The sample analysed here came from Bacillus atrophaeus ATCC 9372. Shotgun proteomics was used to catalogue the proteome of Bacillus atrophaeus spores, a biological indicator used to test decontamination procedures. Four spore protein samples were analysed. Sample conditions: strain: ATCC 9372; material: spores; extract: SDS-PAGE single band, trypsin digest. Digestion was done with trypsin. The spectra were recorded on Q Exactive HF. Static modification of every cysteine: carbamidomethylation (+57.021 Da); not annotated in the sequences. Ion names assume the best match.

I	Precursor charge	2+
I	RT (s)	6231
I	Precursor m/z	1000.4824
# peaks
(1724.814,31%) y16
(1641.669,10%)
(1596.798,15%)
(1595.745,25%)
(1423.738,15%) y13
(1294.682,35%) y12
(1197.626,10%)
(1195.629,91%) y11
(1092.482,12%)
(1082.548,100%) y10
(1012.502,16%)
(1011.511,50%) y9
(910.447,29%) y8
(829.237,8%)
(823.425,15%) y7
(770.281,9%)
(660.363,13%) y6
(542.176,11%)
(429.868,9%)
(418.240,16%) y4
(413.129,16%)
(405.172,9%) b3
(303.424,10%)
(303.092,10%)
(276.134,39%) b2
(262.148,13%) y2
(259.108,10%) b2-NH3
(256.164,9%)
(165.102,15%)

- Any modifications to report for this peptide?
  None.

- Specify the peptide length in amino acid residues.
  Residue count: 18.

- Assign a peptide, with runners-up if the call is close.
  #1 FQEGDEVIATSYELGVSR (0.99)

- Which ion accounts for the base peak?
  Ion: y10. m/z: 1082.548. Corresponds to the last 10 residues (ATSYELGVSR), charge 1+.

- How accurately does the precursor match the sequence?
  The theoretical m/z is 1000.4840, which gives an error of -1.6 ppm.

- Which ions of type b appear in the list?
  b2 and b3.